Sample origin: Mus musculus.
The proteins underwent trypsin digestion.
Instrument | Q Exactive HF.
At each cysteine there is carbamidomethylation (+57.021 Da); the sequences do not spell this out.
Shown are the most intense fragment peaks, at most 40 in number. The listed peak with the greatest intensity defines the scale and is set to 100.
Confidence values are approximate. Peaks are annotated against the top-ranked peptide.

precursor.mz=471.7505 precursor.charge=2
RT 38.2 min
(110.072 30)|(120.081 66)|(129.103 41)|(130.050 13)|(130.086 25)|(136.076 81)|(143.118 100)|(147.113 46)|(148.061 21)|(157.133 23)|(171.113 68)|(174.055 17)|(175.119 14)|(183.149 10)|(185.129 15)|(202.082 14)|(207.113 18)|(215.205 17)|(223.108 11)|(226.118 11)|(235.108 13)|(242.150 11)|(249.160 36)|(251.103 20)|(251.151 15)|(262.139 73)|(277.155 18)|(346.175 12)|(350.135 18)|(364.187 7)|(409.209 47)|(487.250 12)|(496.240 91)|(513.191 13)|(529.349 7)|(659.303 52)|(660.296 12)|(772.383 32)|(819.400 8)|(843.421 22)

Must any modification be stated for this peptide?
The answer is no.

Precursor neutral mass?
Computed: 941.486 Da. Method: (m/z − 1.00728) × 2.

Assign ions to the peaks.
147.113 y1; 262.139 y2; 409.209 y3; 496.240 y4; 659.303 y5; 772.383 y6; 843.421 y7; 171.113 b2; 129.103 y1-H2O; 130.086 y1-NH3; 143.118 a2; 157.133 int. AL-CO; 185.129 int. AL; 207.113 int. SF-CO; 223.108 int. YS-CO; 235.108 int. SF; 249.160 int. LY-CO; 251.103 int. YS; 277.155 int. LY; 346.175 int. LYS-H2O; 350.135 int. SFD; 364.187 int. LYS; 120.081 imm(F); 136.076 imm(Y)

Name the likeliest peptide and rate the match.
#1 VALYSFDK [0.99]

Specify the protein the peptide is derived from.
Vesicle-fusing ATPase (Nsf, P46460), residues 80 to 87.

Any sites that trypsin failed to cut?
Missed cleavages: none.